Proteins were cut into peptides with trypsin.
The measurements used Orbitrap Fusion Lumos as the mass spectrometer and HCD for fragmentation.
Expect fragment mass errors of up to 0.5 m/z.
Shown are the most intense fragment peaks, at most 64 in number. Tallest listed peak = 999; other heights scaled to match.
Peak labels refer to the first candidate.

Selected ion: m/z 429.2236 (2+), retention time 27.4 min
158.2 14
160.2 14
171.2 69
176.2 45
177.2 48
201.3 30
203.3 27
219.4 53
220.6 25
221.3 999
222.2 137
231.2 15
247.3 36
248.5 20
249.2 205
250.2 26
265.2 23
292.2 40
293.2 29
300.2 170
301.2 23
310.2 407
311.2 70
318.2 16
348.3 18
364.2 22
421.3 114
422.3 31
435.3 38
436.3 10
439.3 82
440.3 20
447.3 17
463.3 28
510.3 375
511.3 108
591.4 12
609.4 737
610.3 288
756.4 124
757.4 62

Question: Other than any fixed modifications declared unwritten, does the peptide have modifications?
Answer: No modification to report.

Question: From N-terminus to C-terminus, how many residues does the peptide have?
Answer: It has 7 residues.

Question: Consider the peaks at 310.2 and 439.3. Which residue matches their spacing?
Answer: The peaks are 129.1 apart, matching glutamate (E) with residue mass 129.0.

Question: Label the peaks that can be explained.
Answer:
| m/z | ion |
|---|---|
| 310.2 | y(2) +YK |
| 439.3 | y(3) +E |
| 510.3 | y(4) +A |
| 609.4 | y(5) +V |
| 756.4 | y(6) +F |
| 249.2 | b(2) +TF |
| 348.3 | b(3) +V |
| 292.2 | y(2)-H2O |
| 421.3 | y(3)-H2O |
| 591.4 | y(5)-H2O |
| 221.3 | a(2) |
| 440.3 | y(3) iso1 |
| 511.3 | y(4) iso1 |
| 610.3 | y(5) iso1 |
| 757.4 | y(6) iso1 |

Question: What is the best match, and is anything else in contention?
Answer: TFVAEYK
Est. probability: 0.99
Alternative assignments: nothing close